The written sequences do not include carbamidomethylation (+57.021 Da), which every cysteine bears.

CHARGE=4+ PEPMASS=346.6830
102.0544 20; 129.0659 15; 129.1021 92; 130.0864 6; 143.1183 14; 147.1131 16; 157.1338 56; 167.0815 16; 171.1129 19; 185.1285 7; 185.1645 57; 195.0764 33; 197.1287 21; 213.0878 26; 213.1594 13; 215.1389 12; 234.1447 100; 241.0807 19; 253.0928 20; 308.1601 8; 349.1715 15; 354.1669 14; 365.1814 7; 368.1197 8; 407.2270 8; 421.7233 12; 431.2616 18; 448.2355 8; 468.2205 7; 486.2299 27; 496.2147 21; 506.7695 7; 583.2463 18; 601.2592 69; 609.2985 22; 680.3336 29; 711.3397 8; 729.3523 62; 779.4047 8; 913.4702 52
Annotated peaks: y1 (147.1131), y2 (234.1447), y3 (349.1715), y4 (486.2299), y5 (601.2592), y6 (729.3523), y6^2+ (365.1814), y7^2+ (421.7233), y8 (913.4702), y9^2+ (506.7695), y1-H2O (129.1021), y1-NH3 (130.0864), y4-H2O (468.2205), y5-H2O (583.2463), y6-H2O (711.3397), y8-H2O^2+ (448.2355), b2-H2O (241.0807), b3-H2O (354.1669), a1 (102.0544), int(VA-CO) (143.1183), int(AL-CO) (157.1338), int(VA) (171.1129), int(AL) (185.1285), int(LV-CO) (185.1645), int(LV) (213.1594), int(DH) (253.0928), int(DHD) (368.1197), int(KDHD) (496.2147)
Proposed sequence: EELVALKDHDSK (99%)
Elemental formula: C59H98N16O22
Precursor mass error: -0.9 ppm
Intensity explained: 78%
Cleavages seen: 9 of 11
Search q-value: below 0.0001
Order not shown by the fragments: E1-L3

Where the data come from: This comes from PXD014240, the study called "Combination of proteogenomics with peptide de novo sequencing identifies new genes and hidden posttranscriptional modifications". Origin (species): Sordaria macrospora. Experimental condition: strain: R19027 (wild type); genotype: wild type; genome: PRJNA391581; material: mycelium; time: 7 days; medium: BMM liquid medium; method: trypsin digestion, pH 8. Proteins were subjected to digestion with trypsin.